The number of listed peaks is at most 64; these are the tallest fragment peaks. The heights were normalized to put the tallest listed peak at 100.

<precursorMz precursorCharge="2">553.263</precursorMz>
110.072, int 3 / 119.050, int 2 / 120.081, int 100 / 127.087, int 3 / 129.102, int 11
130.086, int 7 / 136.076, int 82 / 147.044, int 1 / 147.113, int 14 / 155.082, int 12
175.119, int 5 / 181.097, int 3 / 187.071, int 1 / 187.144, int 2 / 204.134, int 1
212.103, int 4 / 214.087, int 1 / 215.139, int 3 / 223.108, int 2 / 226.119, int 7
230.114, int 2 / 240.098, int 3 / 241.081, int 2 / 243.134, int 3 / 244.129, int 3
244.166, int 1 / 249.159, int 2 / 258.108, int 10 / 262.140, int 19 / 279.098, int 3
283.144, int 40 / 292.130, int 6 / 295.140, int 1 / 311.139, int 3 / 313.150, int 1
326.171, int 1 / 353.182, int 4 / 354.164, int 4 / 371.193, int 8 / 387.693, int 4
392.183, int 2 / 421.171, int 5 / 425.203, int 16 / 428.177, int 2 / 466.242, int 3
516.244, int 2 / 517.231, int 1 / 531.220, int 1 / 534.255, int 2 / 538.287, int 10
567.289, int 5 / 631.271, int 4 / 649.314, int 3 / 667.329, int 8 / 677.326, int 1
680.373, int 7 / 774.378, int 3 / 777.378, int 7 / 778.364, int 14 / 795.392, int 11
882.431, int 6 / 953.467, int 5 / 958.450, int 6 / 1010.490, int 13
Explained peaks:
147.113: y1 +K
262.140: y2 +D
425.203: y3 +Y
538.287: y4 +L
667.329: y5 +E
795.392: y6 +Q
958.450: y7 +Y
311.139: b2 +FY
129.102: y1-H2O
130.086: y1-NH3
244.129: y2-H2O
649.314: y5-H2O
777.378: y6-H2O
778.364: y6-NH3
283.144: a2
215.139: int EL-CO
230.114: int QE-CO
240.098: int QE-H2O
243.134: int EL
258.108: int QE
279.098: int YD
292.130: int YQ
353.182: int QEL-H2O
371.193: int QEL
392.183: int LYD
421.171: int YQE
534.255: int YQEL
120.081: Imm-F
136.076: Imm-Y
Peptide: FYQELYDK
How sure: very strong
Chemical formula: C53H72N10O16
Calculated mass: 1104.5128 Da
Matched intensity: 78%
Backbone bonds with an ion: 7 of 7
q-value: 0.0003
Source protein: SFRICE_014130 (LOC118280960, A0A2H1WE80)
Position in protein: 211-218
Species: Spodoptera frugiperda
Order taken from the database: none

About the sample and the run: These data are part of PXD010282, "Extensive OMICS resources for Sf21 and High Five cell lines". Species listed for the study: Spodoptera frugiperda and Trichoplusia ni. Conditions of this sample: strain: Sf21; material: cells; extract: tryptic peptides, high pH reversed-phase prefractionated; method: MaxQuant Andromeda peak list, HCD FTMS. Digest: trypsin. Processing: isotope clusters collapsed and converted to charge 1; other peaks left as measured.